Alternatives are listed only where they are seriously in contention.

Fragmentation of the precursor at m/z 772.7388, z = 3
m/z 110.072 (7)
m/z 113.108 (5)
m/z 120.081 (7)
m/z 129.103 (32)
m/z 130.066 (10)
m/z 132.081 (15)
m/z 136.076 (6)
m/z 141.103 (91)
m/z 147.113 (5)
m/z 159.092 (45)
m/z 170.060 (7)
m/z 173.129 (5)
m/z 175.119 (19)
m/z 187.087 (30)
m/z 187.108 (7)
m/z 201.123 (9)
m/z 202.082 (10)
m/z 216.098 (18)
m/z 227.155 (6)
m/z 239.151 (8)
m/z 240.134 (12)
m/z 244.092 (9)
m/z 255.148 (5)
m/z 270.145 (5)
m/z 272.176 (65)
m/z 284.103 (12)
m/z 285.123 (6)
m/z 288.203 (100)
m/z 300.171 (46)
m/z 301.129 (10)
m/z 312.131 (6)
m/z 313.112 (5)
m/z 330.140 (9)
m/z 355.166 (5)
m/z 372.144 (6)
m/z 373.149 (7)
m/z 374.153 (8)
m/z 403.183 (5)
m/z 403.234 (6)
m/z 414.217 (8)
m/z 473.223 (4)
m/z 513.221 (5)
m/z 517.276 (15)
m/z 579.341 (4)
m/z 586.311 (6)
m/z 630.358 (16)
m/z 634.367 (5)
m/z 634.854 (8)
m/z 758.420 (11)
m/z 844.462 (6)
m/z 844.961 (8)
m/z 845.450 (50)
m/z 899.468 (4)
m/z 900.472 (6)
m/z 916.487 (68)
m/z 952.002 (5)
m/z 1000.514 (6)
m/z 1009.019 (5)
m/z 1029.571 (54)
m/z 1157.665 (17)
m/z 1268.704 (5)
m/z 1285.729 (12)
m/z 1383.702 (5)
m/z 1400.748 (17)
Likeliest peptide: LWNSQSSIDQKLASQINDLR - confident
Modified residues: none | Chemical formula: C99H162N30O34 | Error: +3.3 ppm | Cleavages seen: 15 of 19
Matched peaks:
mz,ion
159.092,immonium W
173.129,internal-SI-CO
175.119,y1
201.123,internal-SI
202.082,internal-NS
216.098,internal-SQ
244.092,internal-DQ
272.176,a2
288.203,y2
300.171,b2
301.129,internal-WN
312.131,internal-NSQ-H2O
330.140,internal-NSQ
403.183,internal-SSID
403.234,y3
414.217,b3
517.276,y4
579.341,y10^2
630.358,y5
634.367,y11-H2O^2
634.854,y11-NH3^2
758.420,y6
844.462,y15^2
844.961,y15^2 iso1
845.450,y7
899.468,y8-NH3
900.472,b16^2
916.487,y8
952.002,y17^2
1000.514,y18-NH3^2
1009.019,y18^2
1029.571,y9
1157.665,y10
1268.704,y11-NH3
1285.729,y11
1383.702,b12-NH3
1400.748,y12

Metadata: The sample: run type: standard. Method used for fragmentation: HCD. The peptides are synthetic standards.